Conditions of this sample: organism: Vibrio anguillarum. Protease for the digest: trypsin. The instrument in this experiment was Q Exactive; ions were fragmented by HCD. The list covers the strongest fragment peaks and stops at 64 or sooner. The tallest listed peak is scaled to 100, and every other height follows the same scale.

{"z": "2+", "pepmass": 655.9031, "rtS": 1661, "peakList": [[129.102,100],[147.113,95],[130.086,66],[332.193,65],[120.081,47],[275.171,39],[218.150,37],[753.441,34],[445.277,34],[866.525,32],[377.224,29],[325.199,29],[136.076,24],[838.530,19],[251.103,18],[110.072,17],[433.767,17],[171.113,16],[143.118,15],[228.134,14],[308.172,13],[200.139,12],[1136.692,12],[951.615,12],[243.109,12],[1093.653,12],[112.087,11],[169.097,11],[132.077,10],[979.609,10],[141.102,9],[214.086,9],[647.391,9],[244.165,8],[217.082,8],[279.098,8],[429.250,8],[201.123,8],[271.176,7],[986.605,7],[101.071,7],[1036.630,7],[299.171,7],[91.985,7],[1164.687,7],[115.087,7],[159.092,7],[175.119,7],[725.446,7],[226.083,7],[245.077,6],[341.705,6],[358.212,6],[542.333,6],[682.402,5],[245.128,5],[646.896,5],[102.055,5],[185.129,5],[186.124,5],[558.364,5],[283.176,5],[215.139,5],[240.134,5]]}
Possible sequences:
1. PARPFLAILGGAK - confident
Molecular formula: C62H103N17O14 | Calculated monoisotopic mass: 1309.7870 Da | Order not fixed by the main ion series: P1-A2, P4-L6
What each peak is:
112.087 immonium R-NH3
120.081 immonium F
129.102 y1-H2O
130.086 y1-NH3
141.102 a2
143.118 LG-CO internal
147.113 y1
169.097 b2
171.113 LG internal
185.129 LA internal
200.139 y2-H2O
201.123 y2-NH3
218.150 y2
228.134 LGG internal
245.128 PF internal
275.171 y3
299.171 LGGA internal
308.172 b3-NH3
325.199 b3
332.193 y4
341.705 b6(2+)
358.212 PFL internal
377.224 b7(2+)
429.250 PFLA internal
433.767 b8(2+)
445.277 y5
542.333 PFLAI internal
558.364 y6
646.896 precursor-H2O(2+)
647.391 precursor-NH3(2+)
682.402 b6
725.446 a7
753.441 b7
838.530 a8
866.525 b8
951.615 a9
979.609 b9
986.605 y10
1036.630 b10
1093.653 b11
1136.692 a12
1164.687 b12